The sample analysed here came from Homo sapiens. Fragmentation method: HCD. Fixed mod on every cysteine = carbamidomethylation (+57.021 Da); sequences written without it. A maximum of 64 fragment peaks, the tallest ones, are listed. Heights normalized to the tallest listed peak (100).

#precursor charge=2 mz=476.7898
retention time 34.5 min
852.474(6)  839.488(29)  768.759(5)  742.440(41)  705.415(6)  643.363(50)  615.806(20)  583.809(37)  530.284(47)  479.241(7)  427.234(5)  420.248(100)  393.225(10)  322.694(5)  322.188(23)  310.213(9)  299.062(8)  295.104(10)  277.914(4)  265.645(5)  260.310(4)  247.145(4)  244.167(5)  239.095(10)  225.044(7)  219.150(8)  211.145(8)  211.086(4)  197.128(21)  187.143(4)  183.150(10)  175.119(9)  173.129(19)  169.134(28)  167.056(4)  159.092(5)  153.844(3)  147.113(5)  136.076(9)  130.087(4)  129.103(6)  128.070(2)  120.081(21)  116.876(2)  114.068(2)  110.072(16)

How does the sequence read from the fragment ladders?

Since the precursor at m/z 476.7898 has charge 2+, its neutral mass is 951.565 Da.

From a start of water plus a proton (19.018), the y ions read from the C-terminal end:
y1 175.119: +156.101 = R
y2 322.188: +147.069 = F
y3 393.225: +71.037 = A
y4 530.284: +137.059 = H
y5 643.363: +113.079 = L/I
y6 742.440: +99.077 = V
y7 839.488: +97.048 = P
Difference between MH+ and the last y ion: 113.08 = L/I

b ladder, read from the N-terminal end, beginning with a proton (1.007):
b2 211.145: +210.138 = possibly L/I + P
b3 310.213: +99.068 = V

Assigned peptide IPVIHAFR, theoretical mass 951.565 Da. The masses do not tell L from I, so that choice is not read from the ladders.

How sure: firm
Annotation:
110.07: immonium H
120.08: immonium F
169.13: internal PV-CO
175.12: y1
183.15: a2
197.13: internal PV
211.15: b2
265.65: y4^2+
310.21: b3
322.19: y2
393.23: y3
420.25: y7^2+
530.28: y4
643.36: y5
742.44: y6
839.49: y7